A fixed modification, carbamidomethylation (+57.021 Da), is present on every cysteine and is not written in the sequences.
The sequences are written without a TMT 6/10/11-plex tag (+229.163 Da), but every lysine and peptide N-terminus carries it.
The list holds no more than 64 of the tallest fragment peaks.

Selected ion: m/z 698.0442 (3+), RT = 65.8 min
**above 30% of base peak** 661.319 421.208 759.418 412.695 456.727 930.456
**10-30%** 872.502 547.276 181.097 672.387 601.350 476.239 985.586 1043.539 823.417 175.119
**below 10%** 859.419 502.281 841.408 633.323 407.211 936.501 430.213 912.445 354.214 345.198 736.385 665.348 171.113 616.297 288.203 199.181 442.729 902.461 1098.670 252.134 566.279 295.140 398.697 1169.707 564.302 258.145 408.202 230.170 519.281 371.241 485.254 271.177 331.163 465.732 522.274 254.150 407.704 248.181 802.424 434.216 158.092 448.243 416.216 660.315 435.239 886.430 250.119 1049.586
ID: DMANPTALLLSAVMM(+15.99)LR
ID confidence: 90%
Close rivals: DMANPTALLLSAVM(+15.99)MLR - 5%
Mods: oxidation on M15; Precursor error: +0.7 ppm; Matched intensity: 63%; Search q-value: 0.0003; Protein match: Isocitrate dehydrogenase [NAD] subunit alpha, mitochondrial (Idh3a, Q99NA5); Position in protein: 300-316; Neutral mass: 2091.111 Da
Assignments for the first candidate: 175.119 y1 | 288.203 y2 | 435.239 y3 | 566.279 y4 | 665.348 y5 | 736.385 y6 | 823.417 y7 | 936.501 y8 | 1049.586 y9 | 345.198 b1 | 476.239 b2 | 547.276 b3 | 661.319 b4 | 859.419 b6 | 930.456 b7 | 1043.539 b8 | 158.092 y1-NH3 | 271.177 y2-NH3 | 371.241 y3-CH4SO | 502.281 y4-CH4SO | 601.350 y5-CH4SO | 672.387 y6-CH4SO | 759.418 y7-CH4SO | 872.502 y8-CH4SO | 985.586 y9-CH4SO | 1098.670 y10-CH4SO | 1169.707 y11-CH4SO | 841.408 b6-H2O | 912.445 b7-H2O | 448.243 a2 | 519.281 a3 | 633.323 a4 | 902.461 a7 | 171.113 internal AV | 258.145 internal SAV | 230.170 cleaved tag

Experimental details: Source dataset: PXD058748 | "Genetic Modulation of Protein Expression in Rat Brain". Sample organism: Rattus norvegicus. The sample: material: whole brain. Enzyme used for proteolysis: trypsin. The peptide ions were fragmented by HCD; the mass spectrometer was Orbitrap Fusion.